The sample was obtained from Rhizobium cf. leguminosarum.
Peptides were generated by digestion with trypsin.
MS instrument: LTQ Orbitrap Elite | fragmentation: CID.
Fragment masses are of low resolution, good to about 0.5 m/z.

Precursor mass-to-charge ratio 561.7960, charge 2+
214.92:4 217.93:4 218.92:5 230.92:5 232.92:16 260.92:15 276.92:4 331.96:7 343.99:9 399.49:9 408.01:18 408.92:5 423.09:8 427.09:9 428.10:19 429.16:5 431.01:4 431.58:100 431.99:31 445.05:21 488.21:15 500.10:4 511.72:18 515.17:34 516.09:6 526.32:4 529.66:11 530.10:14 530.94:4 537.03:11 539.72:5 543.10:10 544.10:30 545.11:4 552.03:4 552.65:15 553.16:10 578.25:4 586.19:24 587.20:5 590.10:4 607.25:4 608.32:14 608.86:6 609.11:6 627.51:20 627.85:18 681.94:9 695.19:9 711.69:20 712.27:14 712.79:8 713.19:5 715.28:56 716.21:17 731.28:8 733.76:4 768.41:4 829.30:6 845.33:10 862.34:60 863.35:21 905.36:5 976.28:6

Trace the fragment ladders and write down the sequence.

The precursor has m/z 561.7960 and charge 2+, which gives a neutral mass of 1121.577 Da.

The y-ion series, read from the C-terminus, with a start of 19.018 (water plus a proton):
y2 217.93: +198.91 = a gap that fits A + K/Q (order open)
y4 428.10: +210.17 = a gap that fits L/I + P (order open)
y5 515.17: +87.07 = S
y6 586.19: +71.02 = A
y7 715.28: +129.09 = E
y8 862.34: +147.06 = a mass that would fit F, or M(+15.99)
How far from the last y ion to MH+? 260.24 = a gap that fits E + M, or F + L/I, or L/I + M(+15.99), or P + Y (order open)

The b series is read from the N-terminus and starts from a proton (1.007):
b2 260.92: +259.91 = a gap that fits E + M, or F + L/I, or L/I + M(+15.99), or P + Y (order open)
b3 408.01: +147.09 = a mass that would fit F, or M(+15.99)
b4 537.03: +129.02 = E
b6 695.19: +158.16 = a gap that fits A + S, or G + T (order open)
b8 905.36: +210.17 = a gap that fits L/I + P (order open)
b9 976.28: +70.92 = A
End of the b ladder to MH+ - H2O: 128.29 = K/Q

Result: [259.91][147.09]EAS[210.17]A(K/Q), incomplete where a mass is shown.

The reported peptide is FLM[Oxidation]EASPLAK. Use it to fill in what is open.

Gap 259.91 -> FL (260.152)
Gap 147.09 -> M[Oxidation] (147.035)
Gap 210.17 -> PL (210.137)
Total: 1121.579 Da calculated, 1121.577 Da from the precursor.

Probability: 0.99
Annotated peaks: y2 = 217.93, y4 = 428.10, y5 = 515.17, y6 = 586.19, y7 = 715.28, y8 = 862.34, y8(2+) = 431.58, y9(2+) = 488.21, b2 = 260.92, b3 = 408.01, b4 = 537.03, b6 = 695.19, b8 = 905.36, b9 = 976.28, b5-18 = 590.10, a2 = 232.92, prec-18(2+) = 552.65, b3 iso1 = 408.92, y4 iso1 = 429.16, y5 iso1 = 516.09, y6 iso1 = 587.20, y7 iso1 = 716.21, y8 iso1 = 863.35